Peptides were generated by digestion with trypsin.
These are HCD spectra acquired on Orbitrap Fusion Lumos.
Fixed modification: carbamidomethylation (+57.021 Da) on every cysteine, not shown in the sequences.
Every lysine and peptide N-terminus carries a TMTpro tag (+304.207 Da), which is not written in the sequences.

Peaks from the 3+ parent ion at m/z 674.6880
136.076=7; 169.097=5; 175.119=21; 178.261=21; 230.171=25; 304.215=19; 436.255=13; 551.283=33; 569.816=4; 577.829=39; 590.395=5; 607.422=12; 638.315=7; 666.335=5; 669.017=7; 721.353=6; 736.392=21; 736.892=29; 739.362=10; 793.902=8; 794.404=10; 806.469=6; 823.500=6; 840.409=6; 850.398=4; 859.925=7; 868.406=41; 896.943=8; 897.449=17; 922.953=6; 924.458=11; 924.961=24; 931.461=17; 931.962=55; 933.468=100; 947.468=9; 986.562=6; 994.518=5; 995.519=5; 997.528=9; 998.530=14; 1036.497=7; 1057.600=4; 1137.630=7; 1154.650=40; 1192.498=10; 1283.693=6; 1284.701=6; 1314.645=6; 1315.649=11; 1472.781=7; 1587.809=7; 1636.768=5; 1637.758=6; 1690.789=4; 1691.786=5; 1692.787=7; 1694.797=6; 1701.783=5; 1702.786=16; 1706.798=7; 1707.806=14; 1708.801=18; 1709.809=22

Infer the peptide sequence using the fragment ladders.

Precursor at m/z 674.6880 and 3+, hence neutral mass 2021.042 Da.

Start at 19.018 (water plus a proton) and follow the y series from the C-terminus:
y1 175.119: +156.101 = R
y2 607.422: +432.303 = K(+304.21)
y4 823.500: +216.078 = possibly D + T, or E + S (order not shown)
y5 986.562: +163.062 = Y
y6 1057.600: +71.038 = A
y7 1154.650: +97.050 = P
y8 1283.693: +129.043 = E
Between the last y ion and the whole peptide (MH+): 738.36 = a gap (residues unknown)

b ions in order from the N-terminus, measured from a proton (1.007):
b1 436.255: +435.248 = M with the terminal +304.21
b2 551.283: +115.028 = D
b3 638.315: +87.032 = S
b4 739.362: +101.047 = T
b5 868.406: +129.044 = E
b7 1036.497: +168.091 = possibly A + P (order not shown)

Sequence with mass gaps: MDSTEPAY<gap 216.078>KR.

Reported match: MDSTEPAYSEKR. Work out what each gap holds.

216.078 = SE (calculated 216.075)
Peptide mass: 2021.038 Da (calculated).

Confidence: high, 99%
Assignments: Y immonium (136.076), y(1) (175.119), y(2)²⁺ (304.215), b(1) (436.255), b(2) (551.283), y(7)²⁺ (577.829), y(2)-NH3 (590.395), y(2) (607.422), b(3) (638.315), precursor-NH3³⁺ (669.017), b(4)-H2O (721.353), y(10)²⁺ (736.392), y(10)²⁺ M+1 (736.892), b(4) (739.362), y(11)²⁺ (793.902), y(11)²⁺ M+1 (794.404), y(4)-NH3 (806.469), y(4) (823.500), a(5) (840.409), b(5)-H2O (850.398), b(5) (868.406), y(5) (986.562), b(7) (1036.497), y(6) (1057.600), y(7)-NH3 (1137.630), y(7) (1154.650), y(8) (1283.693), y(8) M+1 (1284.701)